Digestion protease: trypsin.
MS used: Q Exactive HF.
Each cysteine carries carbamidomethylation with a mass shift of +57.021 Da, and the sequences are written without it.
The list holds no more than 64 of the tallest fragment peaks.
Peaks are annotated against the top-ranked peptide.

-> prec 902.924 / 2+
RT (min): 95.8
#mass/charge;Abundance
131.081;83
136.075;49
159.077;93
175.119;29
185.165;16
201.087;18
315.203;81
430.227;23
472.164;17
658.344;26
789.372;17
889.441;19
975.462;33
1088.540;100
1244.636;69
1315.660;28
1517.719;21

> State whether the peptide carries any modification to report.
No reportable modification.

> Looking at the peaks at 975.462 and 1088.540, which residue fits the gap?
For a gap of 113.078, the match is leucine or isoleucine (L/I), with residue mass 113.084.

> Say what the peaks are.
315.203 y3+ +PAK
430.227 y4+ +D
658.344 y6+ +LD
789.372 y7+ +M
975.462 y8+ +W
1088.540 y9+ +L
1244.636 y11+ +GV
1315.660 y12+ +A
1517.719 y14+ +SD
159.077 b2+ +SA
472.164 b5-H2O+
131.081 a2+
201.087 internal-AE

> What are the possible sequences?
SAESDAGVLWMLDDPAK
Confidence: firm

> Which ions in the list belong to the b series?
b2.

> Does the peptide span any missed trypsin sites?
Count: 0.